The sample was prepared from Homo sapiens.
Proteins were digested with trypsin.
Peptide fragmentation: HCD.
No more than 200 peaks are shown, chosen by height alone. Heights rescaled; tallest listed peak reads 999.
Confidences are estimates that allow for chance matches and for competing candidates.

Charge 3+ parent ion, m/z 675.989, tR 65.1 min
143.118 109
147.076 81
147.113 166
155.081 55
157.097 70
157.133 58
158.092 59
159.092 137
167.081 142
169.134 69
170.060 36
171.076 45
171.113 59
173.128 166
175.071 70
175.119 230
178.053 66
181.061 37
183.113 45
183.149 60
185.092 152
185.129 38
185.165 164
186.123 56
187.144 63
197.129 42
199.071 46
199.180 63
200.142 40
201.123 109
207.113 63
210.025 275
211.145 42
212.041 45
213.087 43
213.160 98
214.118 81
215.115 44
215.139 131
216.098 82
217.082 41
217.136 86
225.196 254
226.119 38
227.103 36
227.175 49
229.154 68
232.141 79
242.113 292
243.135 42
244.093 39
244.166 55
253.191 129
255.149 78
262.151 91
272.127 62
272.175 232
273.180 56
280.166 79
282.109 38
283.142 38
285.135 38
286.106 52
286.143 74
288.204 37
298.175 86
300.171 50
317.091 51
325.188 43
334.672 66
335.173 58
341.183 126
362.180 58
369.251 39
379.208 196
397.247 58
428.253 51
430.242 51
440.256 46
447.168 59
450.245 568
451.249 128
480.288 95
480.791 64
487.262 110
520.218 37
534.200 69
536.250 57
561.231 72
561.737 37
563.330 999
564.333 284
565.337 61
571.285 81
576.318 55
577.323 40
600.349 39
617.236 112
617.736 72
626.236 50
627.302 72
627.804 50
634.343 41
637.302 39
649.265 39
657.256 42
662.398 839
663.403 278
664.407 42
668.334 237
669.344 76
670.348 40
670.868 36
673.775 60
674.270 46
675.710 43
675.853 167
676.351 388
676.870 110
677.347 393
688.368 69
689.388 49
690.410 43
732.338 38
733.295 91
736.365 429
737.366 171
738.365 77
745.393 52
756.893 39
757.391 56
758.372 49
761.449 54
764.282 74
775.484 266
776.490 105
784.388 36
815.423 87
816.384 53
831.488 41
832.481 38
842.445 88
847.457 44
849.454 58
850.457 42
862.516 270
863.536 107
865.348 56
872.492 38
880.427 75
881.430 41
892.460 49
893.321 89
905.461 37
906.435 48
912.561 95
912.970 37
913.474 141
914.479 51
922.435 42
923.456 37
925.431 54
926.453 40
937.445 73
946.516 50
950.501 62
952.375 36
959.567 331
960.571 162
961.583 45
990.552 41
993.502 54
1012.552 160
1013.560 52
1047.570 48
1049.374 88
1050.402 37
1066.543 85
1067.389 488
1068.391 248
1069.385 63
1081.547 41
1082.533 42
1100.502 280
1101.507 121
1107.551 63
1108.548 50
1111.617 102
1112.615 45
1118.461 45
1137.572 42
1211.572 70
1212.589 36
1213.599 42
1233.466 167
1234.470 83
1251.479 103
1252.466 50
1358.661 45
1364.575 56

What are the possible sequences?
* SSC[Carbamidomethyl]GKEN[Deamidated]TSDPSLVIAFGR (confident)

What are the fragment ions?
147.08 a2 | 157.10 internal PS-CO | 157.13 internal IA-CO | 158.09 y1-NH3 | 167.08 internal PS-H2O | 173.13 internal SL-CO | 175.07 b2 | 175.12 y1 | 183.11 internal SL-H2O | 185.09 internal PS | 185.13 internal IA | 185.17 internal LV-CO | 186.12 internal GK | 199.07 internal N[Deamidated]T-H2O | 201.12 internal SL | 213.09 internal DP | 213.16 internal LV | 215.12 y2-NH3 | 217.08 internal N[Deamidated]T | 232.14 y2 | 280.17 internal PSL-H2O | 298.18 internal PSL | 317.09 b3-H2O | 362.18 y3-NH3 | 379.21 y3 | 397.25 internal PSLV | 450.25 y4 | 451.25 y4+i | 480.29 y9²⁺ | 480.79 y9²⁺+i | 520.22 b5 | 534.20 b10²⁺ | 563.33 y5 | 564.33 y5+i | 565.34 y5+2i | 617.24 b12-H2O²⁺ | 617.74 b12-H2O²⁺+i | 649.27 b6 | 662.40 y6 | 663.40 y6+i | 664.41 y6+2i | 673.78 b13-H2O²⁺ | 764.28 b7 | 775.48 y7 | 776.49 y7+i | 862.52 y8 | 926.45 y17²⁺ | 952.38 b9 | 959.57 y9 | 960.57 y9+i | 961.58 y9+2i | 1067.39 b10 | 1068.39 b10+i | 1069.39 b10+2i | 1233.47 b12-H2O | 1234.47 b12-H2O+i | 1251.48 b12 | 1364.58 b13